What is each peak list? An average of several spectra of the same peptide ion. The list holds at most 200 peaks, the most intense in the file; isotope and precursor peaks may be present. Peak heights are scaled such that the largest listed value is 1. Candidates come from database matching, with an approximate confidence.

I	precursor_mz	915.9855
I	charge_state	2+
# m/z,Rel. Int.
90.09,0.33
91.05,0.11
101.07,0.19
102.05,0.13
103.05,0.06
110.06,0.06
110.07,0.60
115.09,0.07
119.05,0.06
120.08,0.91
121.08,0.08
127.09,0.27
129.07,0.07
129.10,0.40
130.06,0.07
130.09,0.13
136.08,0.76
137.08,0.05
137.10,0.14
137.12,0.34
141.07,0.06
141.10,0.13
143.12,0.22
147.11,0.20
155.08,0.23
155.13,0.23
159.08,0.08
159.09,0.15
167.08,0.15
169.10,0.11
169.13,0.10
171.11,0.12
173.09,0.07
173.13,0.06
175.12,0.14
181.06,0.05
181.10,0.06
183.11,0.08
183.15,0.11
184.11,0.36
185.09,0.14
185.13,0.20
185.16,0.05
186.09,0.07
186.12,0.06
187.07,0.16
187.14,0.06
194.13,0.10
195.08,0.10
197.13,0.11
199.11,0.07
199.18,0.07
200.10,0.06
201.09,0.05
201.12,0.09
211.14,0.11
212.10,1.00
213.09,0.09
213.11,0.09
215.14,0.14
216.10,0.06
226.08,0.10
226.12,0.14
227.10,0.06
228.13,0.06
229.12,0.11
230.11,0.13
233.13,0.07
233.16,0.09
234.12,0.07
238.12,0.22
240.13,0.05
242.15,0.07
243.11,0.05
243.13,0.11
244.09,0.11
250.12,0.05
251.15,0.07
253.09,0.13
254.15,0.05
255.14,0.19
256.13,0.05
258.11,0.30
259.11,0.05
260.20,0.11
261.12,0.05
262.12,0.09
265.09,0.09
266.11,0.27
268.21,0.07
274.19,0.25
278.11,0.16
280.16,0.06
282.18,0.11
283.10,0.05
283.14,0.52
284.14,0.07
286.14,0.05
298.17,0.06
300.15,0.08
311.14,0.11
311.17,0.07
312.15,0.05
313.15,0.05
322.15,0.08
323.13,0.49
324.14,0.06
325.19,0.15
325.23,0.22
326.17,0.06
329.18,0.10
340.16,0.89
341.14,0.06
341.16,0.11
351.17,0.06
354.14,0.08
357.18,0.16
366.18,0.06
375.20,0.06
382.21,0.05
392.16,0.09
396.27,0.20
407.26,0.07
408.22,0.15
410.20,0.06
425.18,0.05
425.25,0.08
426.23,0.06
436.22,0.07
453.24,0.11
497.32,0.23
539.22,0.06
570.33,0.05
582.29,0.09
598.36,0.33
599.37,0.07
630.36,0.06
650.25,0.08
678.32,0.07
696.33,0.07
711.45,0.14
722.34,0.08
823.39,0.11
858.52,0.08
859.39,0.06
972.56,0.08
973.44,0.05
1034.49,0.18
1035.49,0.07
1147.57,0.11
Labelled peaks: 147.11 y1 +K, 260.20 y2 +I, 407.26 y3 +F, 570.33 y4 +Y, 187.07 b2 +AD, 258.11 b3 +A, 357.18 b4 +V, 722.34 b7 +LHD, 823.39 b8 +T, 129.10 y1-18, 130.09 y1-17, 159.08 a2, 230.11 a3, 329.18 a4, 286.14 int DAV, 326.17 int PN(+0.98)I, 354.14 int HDT, 366.18 int LHD, 110.07 immonium H, 120.08 immonium F, 136.08 immonium Y, 121.08 immonium F M+1, 137.08 immonium Y M+1, 259.11 b3 M+1
Peptide: ADAVLHDTPN(+0.98)ILYFIK
Reliability: very strong, 99%
Competing matches: nothing close
Bonds covered: 9 of 15; From protein: Glutamine-binding periplasmic protein (glnH, P0AEQ3); Position in protein: 173-188; Taxon: Escherichia coli

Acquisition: Sample species: Escherichia coli. Peptide fragmentation: HCD.